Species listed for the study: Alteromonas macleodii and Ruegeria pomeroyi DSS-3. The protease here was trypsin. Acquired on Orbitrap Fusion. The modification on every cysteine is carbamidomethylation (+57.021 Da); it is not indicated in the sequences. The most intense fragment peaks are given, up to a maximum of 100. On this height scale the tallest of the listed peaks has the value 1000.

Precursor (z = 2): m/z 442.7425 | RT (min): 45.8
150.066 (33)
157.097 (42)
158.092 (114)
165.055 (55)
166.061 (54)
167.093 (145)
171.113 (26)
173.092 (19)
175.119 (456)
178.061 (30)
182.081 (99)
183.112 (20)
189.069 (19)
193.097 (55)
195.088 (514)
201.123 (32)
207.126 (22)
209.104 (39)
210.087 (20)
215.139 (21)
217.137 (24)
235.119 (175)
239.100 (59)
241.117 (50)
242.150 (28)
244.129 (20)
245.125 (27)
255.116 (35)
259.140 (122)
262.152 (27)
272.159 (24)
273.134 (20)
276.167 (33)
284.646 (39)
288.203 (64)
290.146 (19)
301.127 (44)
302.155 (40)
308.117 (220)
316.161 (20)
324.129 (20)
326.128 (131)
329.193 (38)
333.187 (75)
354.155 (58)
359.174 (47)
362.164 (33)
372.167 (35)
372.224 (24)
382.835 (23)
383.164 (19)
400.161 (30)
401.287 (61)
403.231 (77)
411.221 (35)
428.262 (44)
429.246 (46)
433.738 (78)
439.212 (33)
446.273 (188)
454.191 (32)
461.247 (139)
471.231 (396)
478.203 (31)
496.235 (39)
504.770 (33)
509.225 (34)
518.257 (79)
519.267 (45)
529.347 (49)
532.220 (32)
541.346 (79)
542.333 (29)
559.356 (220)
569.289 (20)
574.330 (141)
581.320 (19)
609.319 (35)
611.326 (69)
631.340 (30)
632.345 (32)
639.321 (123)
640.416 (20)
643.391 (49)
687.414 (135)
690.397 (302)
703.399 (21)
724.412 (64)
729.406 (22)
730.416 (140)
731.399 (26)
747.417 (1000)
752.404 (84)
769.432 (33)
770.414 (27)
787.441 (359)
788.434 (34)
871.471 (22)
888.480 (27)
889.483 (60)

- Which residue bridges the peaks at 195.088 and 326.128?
  Measured gap 131.040 versus residue mass 131.040: a match to methionine (M).

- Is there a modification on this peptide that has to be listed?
  None to report.

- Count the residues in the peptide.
  It has 8 residues.

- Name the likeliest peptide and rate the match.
  HGMIGLTR - high

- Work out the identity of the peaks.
  158.092 [y(1)-NH3], 167.093 [a(2)], 171.113 [int IG], 175.119 [y(1)], 189.069 [int GM], 195.088 [b(2)], 215.139 [int LT], 259.140 [y(2)-NH3], 272.159 [int GLT], 276.167 [y(2)], 302.155 [int GMI], 308.117 [b(3)-H2O], 326.128 [b(3)], 359.174 [int GMIG], 372.224 [y(3)-NH3], 428.262 [y(4)-H2O], 429.246 [y(4)-NH3], 433.738 [p-H2O++], 439.212 [b(4)], 446.273 [y(4)], 496.235 [b(5)], 541.346 [y(5)-H2O], 542.333 [y(5)-NH3], 559.356 [y(5)], 581.320 [a(6)], 609.319 [b(6)], 690.397 [y(6)], 729.406 [y(7)-H2O], 747.417 [y(7)]
Probable second peptide in the scan: AKPHTGVIDLDR, 3+, precursor 441.25. Ions: 290.146 [y(2)], 403.231 [y(3)], 518.257 [y(4)], 631.340 [y(5)], 888.480 [y(8)]